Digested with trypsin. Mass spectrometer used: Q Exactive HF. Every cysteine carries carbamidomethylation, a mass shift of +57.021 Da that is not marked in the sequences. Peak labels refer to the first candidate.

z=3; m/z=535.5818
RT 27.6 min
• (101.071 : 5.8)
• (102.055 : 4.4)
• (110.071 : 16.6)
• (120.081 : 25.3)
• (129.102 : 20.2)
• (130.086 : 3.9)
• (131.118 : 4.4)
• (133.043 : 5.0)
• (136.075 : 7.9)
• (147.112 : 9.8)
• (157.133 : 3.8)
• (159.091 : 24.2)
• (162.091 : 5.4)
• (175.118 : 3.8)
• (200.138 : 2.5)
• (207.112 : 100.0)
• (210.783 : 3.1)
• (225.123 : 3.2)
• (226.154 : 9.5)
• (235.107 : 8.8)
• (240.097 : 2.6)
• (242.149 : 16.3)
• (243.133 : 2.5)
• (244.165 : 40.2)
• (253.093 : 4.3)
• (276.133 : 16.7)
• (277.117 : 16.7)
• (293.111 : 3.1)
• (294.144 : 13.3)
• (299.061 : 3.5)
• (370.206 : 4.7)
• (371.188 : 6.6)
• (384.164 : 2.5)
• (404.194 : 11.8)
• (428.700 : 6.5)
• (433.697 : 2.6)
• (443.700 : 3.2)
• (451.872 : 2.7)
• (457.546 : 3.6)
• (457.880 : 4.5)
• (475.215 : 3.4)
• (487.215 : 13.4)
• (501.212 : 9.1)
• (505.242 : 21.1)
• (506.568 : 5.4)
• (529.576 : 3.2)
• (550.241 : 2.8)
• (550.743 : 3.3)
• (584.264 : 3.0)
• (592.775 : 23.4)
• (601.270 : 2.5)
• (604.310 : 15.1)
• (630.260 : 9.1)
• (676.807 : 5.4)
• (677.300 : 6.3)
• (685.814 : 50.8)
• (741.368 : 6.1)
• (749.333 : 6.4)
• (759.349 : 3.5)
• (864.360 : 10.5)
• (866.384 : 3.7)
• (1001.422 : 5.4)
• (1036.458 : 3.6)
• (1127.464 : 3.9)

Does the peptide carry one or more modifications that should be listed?
Nope.

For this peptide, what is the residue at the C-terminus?
K, lysine.

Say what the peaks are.
110.071 immonium H | 120.081 immonium F | 129.102 y1-H2O | 130.086 y1-NH3 | 133.043 immonium C(cam) | 147.112 y1 | 159.091 immonium W | 207.112 a2 | 226.154 y2-H2O | 235.107 b2 | 244.165 y2 | 253.093 int DH | 294.144 y5-NH3 2+ | 371.188 y6 2+ | 404.194 y3 | 428.700 y7 2+ | 457.546 y11 3+ | 457.880 y11 3+ isotope | 501.212 b8 2+ | 505.242 y4 | 506.568 y12 3+ | 529.576 parent-H2O 3+ | 550.743 b9 2+ | 584.264 y10-NH3 2+ | 592.775 y10 2+ | 601.270 b10 2+ | 604.310 y5 | 676.807 y11-H2O 2+ | 677.300 y11-NH3 2+ | 685.814 y11 2+ | 741.368 y6 | 749.333 b6 | 759.349 y12 2+ | 864.360 b7 | 1001.422 b8

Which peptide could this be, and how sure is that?
SFWGRDDHVTCPK
Estimated probability: 99%